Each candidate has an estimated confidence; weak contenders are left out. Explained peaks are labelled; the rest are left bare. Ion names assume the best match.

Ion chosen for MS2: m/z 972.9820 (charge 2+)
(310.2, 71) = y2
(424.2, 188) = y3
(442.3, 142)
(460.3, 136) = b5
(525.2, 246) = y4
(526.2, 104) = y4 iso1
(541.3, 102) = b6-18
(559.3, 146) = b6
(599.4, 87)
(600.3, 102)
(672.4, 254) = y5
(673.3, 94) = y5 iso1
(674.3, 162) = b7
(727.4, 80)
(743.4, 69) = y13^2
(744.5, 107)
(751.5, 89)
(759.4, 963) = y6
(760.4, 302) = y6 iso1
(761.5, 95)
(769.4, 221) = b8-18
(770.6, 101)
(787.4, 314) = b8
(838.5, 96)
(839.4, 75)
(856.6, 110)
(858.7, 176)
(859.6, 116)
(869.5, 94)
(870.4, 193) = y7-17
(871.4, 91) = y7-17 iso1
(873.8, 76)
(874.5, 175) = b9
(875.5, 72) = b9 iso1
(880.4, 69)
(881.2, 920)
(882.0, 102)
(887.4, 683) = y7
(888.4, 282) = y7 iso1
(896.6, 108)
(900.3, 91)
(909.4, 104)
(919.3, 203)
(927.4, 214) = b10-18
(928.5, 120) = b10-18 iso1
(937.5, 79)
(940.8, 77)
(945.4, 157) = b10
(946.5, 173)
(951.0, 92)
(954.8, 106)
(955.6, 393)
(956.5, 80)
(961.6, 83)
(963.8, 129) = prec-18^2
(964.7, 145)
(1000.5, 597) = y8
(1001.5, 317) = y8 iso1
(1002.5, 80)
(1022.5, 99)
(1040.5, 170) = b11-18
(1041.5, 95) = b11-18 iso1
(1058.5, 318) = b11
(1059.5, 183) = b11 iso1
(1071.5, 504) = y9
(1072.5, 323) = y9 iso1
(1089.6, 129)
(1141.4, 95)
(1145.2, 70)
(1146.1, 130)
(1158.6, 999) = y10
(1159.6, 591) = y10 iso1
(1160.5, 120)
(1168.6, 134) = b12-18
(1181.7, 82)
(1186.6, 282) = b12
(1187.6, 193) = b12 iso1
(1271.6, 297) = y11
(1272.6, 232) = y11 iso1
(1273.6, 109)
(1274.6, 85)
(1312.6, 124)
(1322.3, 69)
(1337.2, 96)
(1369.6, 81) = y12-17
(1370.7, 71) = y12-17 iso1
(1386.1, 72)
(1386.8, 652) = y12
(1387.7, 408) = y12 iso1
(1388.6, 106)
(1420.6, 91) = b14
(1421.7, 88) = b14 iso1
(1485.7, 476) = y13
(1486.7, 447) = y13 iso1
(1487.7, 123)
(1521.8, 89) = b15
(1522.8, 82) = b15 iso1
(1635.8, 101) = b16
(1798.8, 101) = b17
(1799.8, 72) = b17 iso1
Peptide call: TSDGVVDLSALQSFTNYK, 0.99
Calculated mass: 1943.9476 Da
Matched intensity: 69%
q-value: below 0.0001
Protein's organism: Magallana gigas

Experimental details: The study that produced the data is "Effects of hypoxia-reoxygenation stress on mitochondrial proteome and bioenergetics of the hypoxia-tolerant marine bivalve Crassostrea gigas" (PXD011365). The sample was prepared from Magallana gigas. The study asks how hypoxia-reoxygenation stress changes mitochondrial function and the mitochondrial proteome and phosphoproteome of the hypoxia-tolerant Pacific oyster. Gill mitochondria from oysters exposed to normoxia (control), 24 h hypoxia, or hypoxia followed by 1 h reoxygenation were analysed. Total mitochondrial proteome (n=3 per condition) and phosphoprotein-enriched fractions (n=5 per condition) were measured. Sample details: material: gill mitochondria; extract: phosphoprotein-enriched mitochondrial proteins. Proteolysis was carried out with trypsin. Fragmentation: CID. Fragments were measured at unit resolution, so match them within 0.5 m/z.